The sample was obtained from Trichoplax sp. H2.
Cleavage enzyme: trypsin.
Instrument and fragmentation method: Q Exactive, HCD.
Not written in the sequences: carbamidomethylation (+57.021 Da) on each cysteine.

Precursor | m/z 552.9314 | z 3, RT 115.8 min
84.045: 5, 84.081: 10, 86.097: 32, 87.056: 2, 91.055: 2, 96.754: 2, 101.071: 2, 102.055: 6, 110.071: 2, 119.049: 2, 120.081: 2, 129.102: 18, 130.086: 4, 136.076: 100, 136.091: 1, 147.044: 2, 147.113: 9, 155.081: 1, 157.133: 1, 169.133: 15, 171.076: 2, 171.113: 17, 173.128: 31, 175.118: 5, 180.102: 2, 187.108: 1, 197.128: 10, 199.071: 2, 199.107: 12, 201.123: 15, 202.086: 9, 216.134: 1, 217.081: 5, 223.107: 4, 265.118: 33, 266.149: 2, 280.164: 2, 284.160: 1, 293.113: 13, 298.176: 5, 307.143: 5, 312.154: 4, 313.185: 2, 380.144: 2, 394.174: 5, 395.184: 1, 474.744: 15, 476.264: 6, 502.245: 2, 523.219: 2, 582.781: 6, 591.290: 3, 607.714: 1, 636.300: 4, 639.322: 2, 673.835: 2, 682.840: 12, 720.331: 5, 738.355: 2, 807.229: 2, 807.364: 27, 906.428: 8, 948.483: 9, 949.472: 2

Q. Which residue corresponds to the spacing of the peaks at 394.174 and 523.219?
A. They sit 129.045 apart, and that matches glutamate (E) (residue mass 129.043).

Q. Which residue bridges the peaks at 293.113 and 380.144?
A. A residue mass of 87.032, that of serine (S), matches the observed gap of 87.031.

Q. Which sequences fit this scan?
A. YESLTDPSKLESCK
Probability correct: 99%

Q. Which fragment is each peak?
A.
mz,ion
84.045,E-H2O immonium
84.081,K-NH3 immonium
86.097,L/I immonium
102.055,E immonium
129.102,y1-H2O+
130.086,y1-NH3+
136.076,Y immonium
147.113,y1+
173.128,int SL-CO
199.071,int ES-H2O
201.123,int SL
216.134,int SK
217.081,int ES
265.118,a2+
293.113,b2+
307.143,y2+
313.185,int PSK
380.144,b3+
394.174,y3+
474.744,y8++
523.219,y4+
582.781,y10++
636.300,y5+
639.322,y11++
673.835,y12-H2O++
682.840,y12++
738.355,y13-H2O++
948.483,y8+
Looks chimeric with: TPVSEDMLGR (2+, m/z 552.77): y1+ 175.118, b2+ 199.107, b3+ 298.176, y4+ 476.264, y5+ 591.290, y6+ 720.331, y7+ 807.364, y8+ 906.428